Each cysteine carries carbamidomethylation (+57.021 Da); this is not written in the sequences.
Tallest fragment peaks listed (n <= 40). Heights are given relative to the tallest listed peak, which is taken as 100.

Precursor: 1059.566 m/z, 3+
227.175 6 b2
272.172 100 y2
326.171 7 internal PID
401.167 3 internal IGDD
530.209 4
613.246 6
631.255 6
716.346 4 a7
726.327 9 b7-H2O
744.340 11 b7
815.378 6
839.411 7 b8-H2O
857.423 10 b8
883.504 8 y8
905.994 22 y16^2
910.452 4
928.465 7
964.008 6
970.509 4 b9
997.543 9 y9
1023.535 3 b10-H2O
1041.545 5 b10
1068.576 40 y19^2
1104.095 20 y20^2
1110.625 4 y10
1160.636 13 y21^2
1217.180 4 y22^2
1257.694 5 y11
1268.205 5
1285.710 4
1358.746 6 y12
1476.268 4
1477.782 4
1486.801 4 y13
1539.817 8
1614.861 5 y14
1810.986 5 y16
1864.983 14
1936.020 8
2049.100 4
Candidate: LIGDDETLLAPIDPVQQTFINPLTGKDPR
Confidence: 99%
PTMs: none | Elemental formula: C142H230N36O46 | Calculated monoisotopic mass: 3175.6765 Da | Backbone bonds with an ion: 14 of 28 | From protein: Metalloprotease slr0863 (slr0863, P73754) | Species: Synechocystis sp. | Precursor neutral mass: 3175.676 Da

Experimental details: The biological source of the sample is Synechocystis sp. PCC 6803 substr. GT-I. Conditions of this sample: strain: PCC 6803 substrain GT-I; material: cells; medium: BG-11; setting: turbidostat photobioreactor, artificial day-night light regime, 7% CO2. Proteins were digested with trypsin. The mass spectrometer used was Q Exactive HF, with HCD as the fragmentation method.